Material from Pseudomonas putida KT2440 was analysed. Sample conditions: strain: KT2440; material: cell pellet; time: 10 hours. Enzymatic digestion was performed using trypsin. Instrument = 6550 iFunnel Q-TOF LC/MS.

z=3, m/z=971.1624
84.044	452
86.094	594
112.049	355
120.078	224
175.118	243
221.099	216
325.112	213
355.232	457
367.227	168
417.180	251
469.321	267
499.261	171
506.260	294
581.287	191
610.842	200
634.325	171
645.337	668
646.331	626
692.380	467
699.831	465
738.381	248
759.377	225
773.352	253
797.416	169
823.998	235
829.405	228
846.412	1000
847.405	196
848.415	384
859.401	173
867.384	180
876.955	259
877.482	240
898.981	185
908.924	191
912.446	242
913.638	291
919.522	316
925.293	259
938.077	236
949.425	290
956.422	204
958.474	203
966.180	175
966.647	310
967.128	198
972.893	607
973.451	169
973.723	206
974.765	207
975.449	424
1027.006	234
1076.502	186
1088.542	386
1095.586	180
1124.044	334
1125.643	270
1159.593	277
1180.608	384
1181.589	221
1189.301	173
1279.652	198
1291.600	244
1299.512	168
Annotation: y7 at 846.41, y5 at 645.34, immonium L/I at 86.09, y12-H2O²⁺ at 699.83, b3 at 355.23, immonium E-H2O at 84.04, y8 at 975.45, y9 at 1088.54, y10 at 1159.59, b10 at 1125.64, y1 at 175.12, y6 at 759.38
Likeliest peptide: LLQLSTLDLQQEIQEALESNPMLER
Chance of being right: 0.90
Monoisotopic mass: 2910.5008 Da | Error: -12.2 ppm | Share of listed intensity explained: 30% | Bonds covered: 9 of 24 | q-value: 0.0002 | Protein match: RNA polymerase sigma-54 factor (rpoN, P0A171) | Residues: 25-49 | Stretches of unproven order: L1-Q3, L4-Q10, Q11-E15, P21-E24